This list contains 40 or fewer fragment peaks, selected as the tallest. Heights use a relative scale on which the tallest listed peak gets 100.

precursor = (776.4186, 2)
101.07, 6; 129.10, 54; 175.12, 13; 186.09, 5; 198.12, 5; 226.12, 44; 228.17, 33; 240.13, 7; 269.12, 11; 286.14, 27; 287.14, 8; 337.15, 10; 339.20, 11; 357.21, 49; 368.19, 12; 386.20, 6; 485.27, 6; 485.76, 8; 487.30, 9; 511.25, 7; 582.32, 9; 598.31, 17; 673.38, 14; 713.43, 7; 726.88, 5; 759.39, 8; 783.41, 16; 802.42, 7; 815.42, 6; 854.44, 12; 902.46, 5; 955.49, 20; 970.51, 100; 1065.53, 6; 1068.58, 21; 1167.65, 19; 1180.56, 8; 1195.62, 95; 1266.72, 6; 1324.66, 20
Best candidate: VKEPQPAEWAQLR - 99%
Formula: C70H110N20O20; Calculated monoisotopic mass: 1550.8205 Da; Mass error: +1.4 ppm; Intensity explained: 62%; Bond coverage: 8 of 12; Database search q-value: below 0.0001; Order taken from the database: P4-Q5, P6-A7, A10-L12
Fragment assignments: 101.07 (imm. Q), 175.12 (y1), 198.12 (PQ-CO internal), 226.12 (PQ internal), 228.17 (b2), 339.20 (b3-H2O), 357.21 (b3), 485.76 (y8++), 487.30 (y4), 582.32 (b5), 598.31 (y10++), 673.38 (y5), 726.88 (y12++), 802.42 (y6), 970.51 (y8), 1065.53 (b9), 1195.62 (y10), 1324.66 (y11)

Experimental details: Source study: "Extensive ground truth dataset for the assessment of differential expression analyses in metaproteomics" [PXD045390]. Protein cleavage by trypsin. These are HCD spectra acquired on Orbitrap Exploris 480.